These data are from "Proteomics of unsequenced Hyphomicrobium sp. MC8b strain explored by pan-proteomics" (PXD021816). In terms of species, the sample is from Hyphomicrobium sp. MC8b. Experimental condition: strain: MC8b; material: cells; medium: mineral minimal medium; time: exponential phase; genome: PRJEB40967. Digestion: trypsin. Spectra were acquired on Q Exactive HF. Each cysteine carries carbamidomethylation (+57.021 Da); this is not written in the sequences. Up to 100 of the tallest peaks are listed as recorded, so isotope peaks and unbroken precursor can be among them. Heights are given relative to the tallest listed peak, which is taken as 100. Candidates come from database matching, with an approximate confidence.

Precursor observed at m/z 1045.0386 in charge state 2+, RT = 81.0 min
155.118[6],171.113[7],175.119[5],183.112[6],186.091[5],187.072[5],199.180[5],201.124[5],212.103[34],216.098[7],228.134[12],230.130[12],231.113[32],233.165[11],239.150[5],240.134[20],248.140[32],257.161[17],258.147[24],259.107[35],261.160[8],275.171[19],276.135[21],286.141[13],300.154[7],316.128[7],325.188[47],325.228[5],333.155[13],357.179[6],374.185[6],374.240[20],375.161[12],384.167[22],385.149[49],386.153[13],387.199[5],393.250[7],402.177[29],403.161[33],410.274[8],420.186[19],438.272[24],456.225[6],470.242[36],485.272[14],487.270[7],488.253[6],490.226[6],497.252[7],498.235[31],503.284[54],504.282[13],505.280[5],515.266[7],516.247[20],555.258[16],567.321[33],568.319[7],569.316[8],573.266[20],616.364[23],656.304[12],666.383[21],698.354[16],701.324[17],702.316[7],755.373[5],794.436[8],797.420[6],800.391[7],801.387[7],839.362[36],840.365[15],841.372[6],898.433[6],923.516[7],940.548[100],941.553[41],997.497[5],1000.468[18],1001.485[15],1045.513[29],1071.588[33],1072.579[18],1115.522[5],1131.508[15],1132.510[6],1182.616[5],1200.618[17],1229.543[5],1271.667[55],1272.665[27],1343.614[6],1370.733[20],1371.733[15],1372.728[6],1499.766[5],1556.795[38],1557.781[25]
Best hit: QFGSIGEVAEMPNLIEVQK
Reliability: 0.99
Formula: C92H149N23O30S | Calculated mass: 2088.0561 Da | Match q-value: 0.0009 | Stretches of unproven order: Q1-F2, P12-L14, Q18-K19
Peak annotations:
171.113 → int(IG)
183.112 → int(SI-H2O)
187.072 → int(GE)
201.124 → int(SI)
212.103 → int(PN)
228.134 → int(NL)
248.140 → a2
257.161 → y2-H2O
258.147 → y2-NH3
259.107 → b2-NH3
275.171 → y2
276.135 → b2
286.141 → int(GEV)
300.154 → int(IGE)
316.128 → b3-NH3
325.188 → int(PNL)
333.155 → b3
357.179 → int(EVQ)
374.240 → y3
402.177 → b4-H2O
403.161 → b4-NH3
420.186 → b4
438.272 → int(PNLI)
456.225 → int(MPNL)
485.272 → y4-H2O
503.284 → y4
515.266 → b5-H2O
516.247 → b5-NH3
573.266 → b6-NH3
616.364 → y5
666.383 → int(PNLIEV)
701.324 → b7-H2O
702.316 → b7-NH3
800.391 → b8-H2O
923.516 → y8-NH3
940.548 → y8
941.553 → y8 isotope
1000.468 → b10-H2O
1071.588 → y9
1131.508 → b11-H2O
1132.510 → b11-H2O isotope
1182.616 → y10-H2O
1200.618 → y10
1229.543 → b12-NH3
1271.667 → y11
1272.665 → y11 isotope
1370.733 → y12
1371.733 → y12 isotope
1372.728 → y12 2nd isotope
1499.766 → y13
1556.795 → y14